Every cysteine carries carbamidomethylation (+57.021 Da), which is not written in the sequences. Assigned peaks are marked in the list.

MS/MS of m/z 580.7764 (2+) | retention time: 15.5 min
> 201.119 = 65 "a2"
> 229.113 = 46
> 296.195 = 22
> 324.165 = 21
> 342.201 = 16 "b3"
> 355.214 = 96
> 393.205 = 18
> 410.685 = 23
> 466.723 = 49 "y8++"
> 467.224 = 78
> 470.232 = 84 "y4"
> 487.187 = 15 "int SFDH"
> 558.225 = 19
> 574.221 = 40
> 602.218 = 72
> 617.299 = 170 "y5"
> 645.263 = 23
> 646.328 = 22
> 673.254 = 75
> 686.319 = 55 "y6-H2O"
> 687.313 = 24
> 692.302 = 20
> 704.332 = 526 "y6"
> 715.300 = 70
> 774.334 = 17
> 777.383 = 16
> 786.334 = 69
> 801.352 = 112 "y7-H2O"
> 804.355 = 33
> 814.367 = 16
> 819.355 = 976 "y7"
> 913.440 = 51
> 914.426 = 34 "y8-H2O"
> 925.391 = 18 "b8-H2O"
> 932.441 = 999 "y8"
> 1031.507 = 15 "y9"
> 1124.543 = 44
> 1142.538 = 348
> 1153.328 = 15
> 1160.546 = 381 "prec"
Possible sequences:
1. EVIDSFDHAK (99%)
Modifications: none
Molecular formula: C51H77N13O18
Theoretical neutral mass: 1159.5510 Da
Precursor mass error: -10.9 ppm
Source protein: Oxysterol-binding protein (PDIGIT_LOCUS13591, A0A9W4XTT7)
Precursor neutral mass: 1159.538 Da

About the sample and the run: Species: Periconia digitata. Sample details: strain: Y3 (CNCM I-4278); material: mycelium. enzyme=trypsin. Recorded on timsTOF Pro.